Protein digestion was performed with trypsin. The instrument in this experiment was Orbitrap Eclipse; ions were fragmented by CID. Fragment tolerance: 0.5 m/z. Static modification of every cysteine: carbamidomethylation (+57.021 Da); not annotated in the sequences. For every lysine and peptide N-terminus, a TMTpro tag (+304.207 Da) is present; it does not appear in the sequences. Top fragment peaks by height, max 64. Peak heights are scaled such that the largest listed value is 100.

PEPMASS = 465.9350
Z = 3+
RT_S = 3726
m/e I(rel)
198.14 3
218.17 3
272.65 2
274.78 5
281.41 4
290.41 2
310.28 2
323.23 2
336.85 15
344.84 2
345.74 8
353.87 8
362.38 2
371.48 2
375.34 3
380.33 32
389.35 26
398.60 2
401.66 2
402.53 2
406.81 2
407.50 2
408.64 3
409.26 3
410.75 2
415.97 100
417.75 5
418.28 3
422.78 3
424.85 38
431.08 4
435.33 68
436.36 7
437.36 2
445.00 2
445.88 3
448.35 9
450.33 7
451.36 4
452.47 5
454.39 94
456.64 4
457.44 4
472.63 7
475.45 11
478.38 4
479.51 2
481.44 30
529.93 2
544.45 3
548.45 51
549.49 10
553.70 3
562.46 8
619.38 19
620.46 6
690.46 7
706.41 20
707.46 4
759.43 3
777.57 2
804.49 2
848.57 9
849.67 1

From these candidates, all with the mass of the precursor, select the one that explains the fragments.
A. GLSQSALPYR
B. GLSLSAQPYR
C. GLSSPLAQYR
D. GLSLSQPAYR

Answer: A (GLSQSALPYR). b and y ions matched in the spectrum: 15 for A, 6 for B, 4 for C and 5 for D.

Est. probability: 0.99
Annotated peaks: 218.17 -> y3(2+); 274.78 -> y4(2+); 310.28 -> y5(2+); 353.87 -> y6(2+); 380.33 -> b5-18(2+); 389.35 -> b5(2+); 415.97 -> b6-18(2+); 424.85 -> b6(2+); 435.33 -> y3; 436.36 -> y3 13C; 457.44 -> b2-18; 475.45 -> b2; 481.44 -> b7(2+); 544.45 -> b3-18; 548.45 -> y4; 549.49 -> y4 13C; 562.46 -> b3; 619.38 -> y5; 620.46 -> y5 13C; 690.46 -> b4; 706.41 -> y6; 707.46 -> y6 13C; 777.57 -> b5; 848.57 -> b6; 849.67 -> b6 13C